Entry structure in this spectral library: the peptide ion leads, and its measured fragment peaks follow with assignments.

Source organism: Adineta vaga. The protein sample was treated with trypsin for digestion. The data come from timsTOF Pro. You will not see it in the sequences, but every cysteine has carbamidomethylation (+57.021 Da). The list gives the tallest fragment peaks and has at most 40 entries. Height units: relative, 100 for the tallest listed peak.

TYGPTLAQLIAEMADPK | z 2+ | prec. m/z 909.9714
244.166 (33) "y_2"
359.193 (28) "y_3"
430.230 (20) "y_4"
440.251 (20)
502.231 (16) "b_5-H2O"
520.241 (18) "b_5"
561.269 (40) "y_5"
568.311 (15)
570.292 (13)
597.306 (21)
605.332 (21) "a_6"
615.317 (43) "b_6-H2O"
633.325 (44) "b_6"
676.368 (14) "a_7"
681.391 (14)
686.351 (40) "b_7-H2O"
690.313 (34) "y_6"
704.363 (35) "b_7"
744.363 (13)
749.405 (60) "y_14²⁺"
749.904 (70) "y_14²⁺ M+1"
761.348 (83) "y_7"
769.411 (13)
777.913 (79) "y_15²⁺"
778.414 (100) "y_15²⁺ M+1"
794.479 (16)
814.404 (14) "b_8-H2O"
832.422 (22) "b_8"
859.446 (16) "y_16²⁺"
872.421 (16)
874.435 (73) "y_8"
900.966 (22) "precursor-H2O²⁺"
927.494 (15) "b_9-H2O"
943.448 (14)
945.505 (25) "b_9"
987.522 (59) "y_9"
1058.584 (14) "b_10"
1115.578 (66) "y_10"
1186.613 (79) "y_11"
1300.700 (22)
Confidence: 99%

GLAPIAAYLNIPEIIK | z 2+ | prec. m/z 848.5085
260.196 (8) "y_2"
282.180 (31) "LAP internal"
325.225 (6)
339.203 (12) "b_4"
340.192 (11)
353.219 (25) "APIA internal"
410.241 (9)
424.256 (7)
424.292 (10) "a_5"
452.287 (14) "b_5"
453.278 (13)
488.285 (13)
495.332 (16) "a_6"
516.283 (23) "PIAAY internal"
523.323 (23) "b_6"
566.365 (10) "a_7"
575.319 (6)
594.362 (23) "b_7"
599.377 (100) "y_5"
629.367 (16) "PIAAYL internal"
646.357 (9)
680.399 (7)
712.461 (23) "y_6"
727.935 (89) "y_13²⁺"
728.437 (92) "y_13²⁺ M+1"
743.409 (14)
757.423 (16) "b_8"
763.457 (19) "y_14²⁺"
826.502 (54) "y_7"
856.494 (18)
870.511 (6) "b_9"
927.530 (7)
939.587 (47) "y_8"
1097.635 (6) "b_11"
1102.651 (49) "y_9"
1173.684 (37) "y_10"
1244.727 (35) "y_11"
1357.800 (8) "y_12"
1454.870 (8) "y_13"
1455.850 (6)
Confidence: 99%